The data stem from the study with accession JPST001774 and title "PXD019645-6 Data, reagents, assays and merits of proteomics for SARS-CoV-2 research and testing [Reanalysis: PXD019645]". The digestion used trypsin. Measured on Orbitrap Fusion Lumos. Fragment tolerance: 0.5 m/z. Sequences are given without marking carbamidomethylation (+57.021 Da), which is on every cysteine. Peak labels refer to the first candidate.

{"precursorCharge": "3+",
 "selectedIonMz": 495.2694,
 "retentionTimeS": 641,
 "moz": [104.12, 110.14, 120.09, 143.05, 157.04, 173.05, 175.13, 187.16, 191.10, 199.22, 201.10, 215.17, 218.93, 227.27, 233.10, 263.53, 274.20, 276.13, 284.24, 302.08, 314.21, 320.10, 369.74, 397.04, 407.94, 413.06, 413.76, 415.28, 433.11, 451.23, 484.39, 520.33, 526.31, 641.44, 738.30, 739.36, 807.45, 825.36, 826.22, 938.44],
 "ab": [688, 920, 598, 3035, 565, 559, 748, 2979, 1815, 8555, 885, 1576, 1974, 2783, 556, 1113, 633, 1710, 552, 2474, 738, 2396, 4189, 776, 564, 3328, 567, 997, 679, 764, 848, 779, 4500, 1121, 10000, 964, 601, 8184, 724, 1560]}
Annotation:
y1 +R: 175.13
y2 +T: 276.13
y4 +LH: 526.31
y4²⁺: 263.53
y5 +D: 641.44
y6 +P: 738.30
y6²⁺: 369.74
y7 +S: 825.36
y8 +L: 938.44
y9²⁺ +T: 520.33
b2 +LL: 227.27
b3 +S: 314.21
y1-H2O: 157.04
y7-H2O: 807.45
a2: 199.22
y3 or y7²⁺: 413.06
imm M: 104.12
imm H: 110.14
y6 13C: 739.36
y7 13C: 826.22
Top hit: LLSMTLSPDLHTR
Conf.: confident, 99%
Not ruled out: -
Modifications: none
Elemental formula: C64H110N18O20S
Calculated monoisotopic mass: 1482.7864 Da
Precursor error: -0.1 ppm
Explained intensity: 68%
Bonds covered: 10 of 12
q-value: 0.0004
Neutral mass: 1482.786 Da